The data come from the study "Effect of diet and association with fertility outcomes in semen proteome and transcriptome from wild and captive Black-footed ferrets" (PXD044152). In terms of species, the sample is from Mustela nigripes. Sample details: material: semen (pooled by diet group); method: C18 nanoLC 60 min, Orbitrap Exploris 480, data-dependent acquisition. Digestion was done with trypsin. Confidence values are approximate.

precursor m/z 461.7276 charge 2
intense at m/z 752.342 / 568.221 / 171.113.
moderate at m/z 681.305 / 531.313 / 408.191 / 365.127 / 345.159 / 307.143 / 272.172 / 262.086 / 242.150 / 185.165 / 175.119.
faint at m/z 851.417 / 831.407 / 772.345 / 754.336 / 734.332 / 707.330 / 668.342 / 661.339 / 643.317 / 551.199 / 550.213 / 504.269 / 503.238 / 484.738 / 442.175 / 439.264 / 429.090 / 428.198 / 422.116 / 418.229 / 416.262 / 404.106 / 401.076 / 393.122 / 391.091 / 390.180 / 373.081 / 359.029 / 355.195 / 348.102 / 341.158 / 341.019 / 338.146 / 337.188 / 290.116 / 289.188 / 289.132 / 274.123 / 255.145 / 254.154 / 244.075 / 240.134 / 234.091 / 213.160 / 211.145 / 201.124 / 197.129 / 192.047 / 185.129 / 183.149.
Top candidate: AVALC(cam)TC(cam)K
Confidence: 99%
Chemical formula: C37H67N11O12S2 | Monoisotopic mass: 921.4412 Da | Error: -0.6 ppm | Explained intensity: 65% | Cleavages seen: 6 of 7 | Precursor neutral mass: 921.441 Da | Stretches of unproven order: C7-K8
Peak annotations:
m/z 171.113: b2
m/z 185.129: AL internal
m/z 234.091: C(cam)T-CO internal
m/z 242.150: b3
m/z 244.075: C(cam)T-H2O internal
m/z 262.086: C(cam)T internal
m/z 274.123: LC(cam) internal
m/z 289.132: y2-H2O
m/z 290.116: y2-NH3
m/z 307.143: y2
m/z 341.158: y5++
m/z 345.159: ALC(cam) internal
m/z 390.180: y3-H2O
m/z 404.106: C(cam)TC(cam)-H2O internal
m/z 408.191: y3
m/z 422.116: C(cam)TC(cam) internal
m/z 550.213: y4-H2O
m/z 551.199: y4-NH3
m/z 568.221: y4
m/z 681.305: y5
m/z 734.332: y6-H2O
m/z 752.342: y6
m/z 851.417: y7